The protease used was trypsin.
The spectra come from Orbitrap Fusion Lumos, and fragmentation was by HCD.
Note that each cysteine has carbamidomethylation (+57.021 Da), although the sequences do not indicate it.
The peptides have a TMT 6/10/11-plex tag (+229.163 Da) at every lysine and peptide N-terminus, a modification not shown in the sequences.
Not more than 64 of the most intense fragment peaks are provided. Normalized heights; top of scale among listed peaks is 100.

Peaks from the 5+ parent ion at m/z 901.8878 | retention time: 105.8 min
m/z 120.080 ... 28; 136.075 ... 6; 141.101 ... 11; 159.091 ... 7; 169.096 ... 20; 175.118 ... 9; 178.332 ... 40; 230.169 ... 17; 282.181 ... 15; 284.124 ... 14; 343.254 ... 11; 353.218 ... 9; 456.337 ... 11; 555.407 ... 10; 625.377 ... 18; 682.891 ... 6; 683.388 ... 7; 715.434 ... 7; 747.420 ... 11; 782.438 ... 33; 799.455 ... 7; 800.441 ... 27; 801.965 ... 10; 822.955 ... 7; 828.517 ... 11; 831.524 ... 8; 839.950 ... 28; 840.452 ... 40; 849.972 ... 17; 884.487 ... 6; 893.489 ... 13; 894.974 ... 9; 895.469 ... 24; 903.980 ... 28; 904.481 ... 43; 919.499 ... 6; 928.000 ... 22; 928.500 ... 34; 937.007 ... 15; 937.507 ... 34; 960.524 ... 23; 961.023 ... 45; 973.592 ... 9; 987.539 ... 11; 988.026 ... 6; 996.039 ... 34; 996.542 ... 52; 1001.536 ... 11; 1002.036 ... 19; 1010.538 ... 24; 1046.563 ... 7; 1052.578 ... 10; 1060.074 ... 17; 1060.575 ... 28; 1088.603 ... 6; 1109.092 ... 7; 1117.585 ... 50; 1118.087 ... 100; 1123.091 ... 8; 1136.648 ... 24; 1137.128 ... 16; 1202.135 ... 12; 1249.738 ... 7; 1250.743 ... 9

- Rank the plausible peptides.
  1. ILVCLLQGSRDDVSSFVDPALALQDAQDLYAAGEKIR | 99%

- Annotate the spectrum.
  120.080  imm. F
136.075  imm. Y
141.101  int(PA-CO)
169.096  int(PA)
175.118  y1
230.169  cleaved tag
282.181  int(PAL)
284.124  int(DPA)
343.254  b1
353.218  int(PALA)
456.337  b2
555.407  b3
625.377  y9++
682.891  y10++
683.388  y10++ isotope
715.434  b4
782.438  y12++
800.441  b12++
828.517  b5
831.524  y5
839.950  y13++
840.452  y13++ isotope
849.972  b13++
884.487  b14-H2O++
893.489  b14++
894.974  y14-H2O++
895.469  y14-NH3++
903.980  y14++
904.481  y14++ isotope
928.000  b15-H2O++
928.500  b15-NH3++
937.007  b15++
960.524  y15++
961.023  y15++ isotope
973.592  y7
996.039  y16++
996.542  y16++ isotope
1001.536  b16-H2O++
1002.036  b16-H2O++ isotope
1010.538  b16++
1052.578  y17++
1060.074  b17++
1060.575  b17++ isotope
1117.585  b18++
1118.087  b18++ isotope
1249.738  y9
1250.743  y9 isotope

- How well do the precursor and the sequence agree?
  With a calculated m/z of 901.8881, the error comes to -0.3 ppm.

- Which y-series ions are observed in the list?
  y1, y5, y7, y9, y10, y12, y13, y14, y15, y16 and y17.